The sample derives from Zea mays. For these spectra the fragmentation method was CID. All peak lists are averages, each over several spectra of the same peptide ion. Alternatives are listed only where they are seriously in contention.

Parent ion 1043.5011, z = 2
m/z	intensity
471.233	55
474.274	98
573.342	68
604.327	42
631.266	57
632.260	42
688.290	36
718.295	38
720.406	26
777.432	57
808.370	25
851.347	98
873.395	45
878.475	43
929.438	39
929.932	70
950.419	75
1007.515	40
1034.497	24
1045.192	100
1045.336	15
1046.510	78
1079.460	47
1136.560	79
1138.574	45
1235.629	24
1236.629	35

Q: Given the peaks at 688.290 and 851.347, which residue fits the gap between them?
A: The gap is 163.057, which matches tyrosine (Y), residue mass 163.063.

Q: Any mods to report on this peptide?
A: Yes, it has carbamidomethylation on C5.

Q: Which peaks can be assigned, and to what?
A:
ion	m/z
y3 +WLR	474.274
y4 +V	573.342
y5 +F	720.406
y6 +G	777.432
y7 +T	878.475
y8 +E	1007.515
y9 +E	1136.560
y10 +V	1235.629
y13^2+ +C(cam)GY	808.370
y15^2+ +IE	929.438
b4	471.233
b5 +C(cam)	631.266
b6 +G	688.290
b7 +Y	851.347
b8 +V	950.419
b9 +E	1079.460
p-H2O^2+	1034.497
b5 iso1	632.260
y15^2+ iso1	929.932
y10 iso1	1236.629

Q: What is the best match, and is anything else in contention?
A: DIIEC(cam)GYVEETGFVWLR, probability 99%